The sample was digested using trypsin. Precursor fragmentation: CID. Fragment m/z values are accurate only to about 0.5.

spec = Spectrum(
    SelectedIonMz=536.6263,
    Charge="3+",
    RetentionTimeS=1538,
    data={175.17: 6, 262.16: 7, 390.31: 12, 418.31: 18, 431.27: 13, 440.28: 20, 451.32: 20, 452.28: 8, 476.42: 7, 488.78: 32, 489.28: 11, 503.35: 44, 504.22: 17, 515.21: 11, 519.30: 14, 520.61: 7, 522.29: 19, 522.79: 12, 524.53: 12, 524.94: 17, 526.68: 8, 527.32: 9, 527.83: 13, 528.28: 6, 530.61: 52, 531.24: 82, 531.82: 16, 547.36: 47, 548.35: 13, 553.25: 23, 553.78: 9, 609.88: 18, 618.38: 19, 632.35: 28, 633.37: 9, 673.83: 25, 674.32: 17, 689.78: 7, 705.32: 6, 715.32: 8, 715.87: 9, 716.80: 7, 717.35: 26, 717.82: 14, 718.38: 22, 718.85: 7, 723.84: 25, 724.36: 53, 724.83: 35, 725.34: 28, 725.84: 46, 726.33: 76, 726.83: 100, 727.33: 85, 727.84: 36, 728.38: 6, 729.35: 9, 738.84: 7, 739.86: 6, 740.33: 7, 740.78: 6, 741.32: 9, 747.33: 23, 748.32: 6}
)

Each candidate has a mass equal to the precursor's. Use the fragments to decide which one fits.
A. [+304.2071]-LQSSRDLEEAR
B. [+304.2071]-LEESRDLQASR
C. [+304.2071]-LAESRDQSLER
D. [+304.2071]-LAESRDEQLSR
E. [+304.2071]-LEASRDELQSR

E; [+304.2071]-LEASRDELQSR.

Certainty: 0.99
Peaks accounted for:
175.17 → y1
262.16 → y2
390.31 → y3 or a1
418.31 → b1
431.27 → b5++
488.78 → b6++
503.35 → y4
504.22 → y4 iso1
519.30 → a2
530.61 → parent-H2O+++
531.24 → y9++
547.36 → b2
548.35 → b2 iso1
553.25 → b7++
609.88 → b8++
618.38 → b3
632.35 → y5
633.37 → y5 iso1
673.83 → b9++
705.32 → b4
717.35 → b10++
747.33 → y6
748.32 → y6 iso1